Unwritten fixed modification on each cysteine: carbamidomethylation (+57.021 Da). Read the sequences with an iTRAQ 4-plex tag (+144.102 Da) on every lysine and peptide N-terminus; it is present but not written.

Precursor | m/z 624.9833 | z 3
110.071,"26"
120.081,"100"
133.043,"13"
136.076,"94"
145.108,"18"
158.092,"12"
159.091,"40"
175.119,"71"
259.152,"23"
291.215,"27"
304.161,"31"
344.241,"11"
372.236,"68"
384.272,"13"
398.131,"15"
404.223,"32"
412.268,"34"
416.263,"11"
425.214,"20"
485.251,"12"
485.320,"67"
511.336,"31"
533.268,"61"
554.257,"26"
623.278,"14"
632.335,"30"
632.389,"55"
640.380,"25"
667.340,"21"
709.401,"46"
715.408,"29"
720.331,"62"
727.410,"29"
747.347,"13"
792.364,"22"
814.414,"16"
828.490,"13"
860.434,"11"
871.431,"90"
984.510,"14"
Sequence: NIIFFSTNCVEGTAR - very high
Modifications: only the fixed ones
Elemental formula: C79[13C]3H129N22[15N]O25S
Theoretical neutral mass: 1871.9322 Da
Precursor error: -2.2 ppm
Matched intensity: 43%
Bond coverage: 9 of 14
Protein match: Sodium/potassium-transporting ATPase subunit alpha-4 (Atp1a4, Q9WV27)
Location: 251-265
Protein's organism: Mus musculus
Measured neutral mass: 1871.928 Da
Ion assignments: 120.08 is imm. F, 175.12 is y(1), 372.24 is b(2), 485.32 is b(3), 533.27 is y(5), 632.39 is b(4), 404.22 is y(4), 632.34 is y(6), 259.15 is b(1), 792.36 is y(7), 145.11 is tag ion, 133.04 is imm. C(cam), 158.09 is y(1)-NH3, 344.24 is a(2)

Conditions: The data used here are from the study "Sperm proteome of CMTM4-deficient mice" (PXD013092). Organism(s): Mus musculus. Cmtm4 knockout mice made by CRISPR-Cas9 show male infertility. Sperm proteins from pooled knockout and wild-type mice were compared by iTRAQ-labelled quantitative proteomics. Recorded for this sample: material: sperm; itraq mix: Cmtm4 knockout and wild type. The sample was digested using trypsin. Instrument for these spectra: Q Exactive.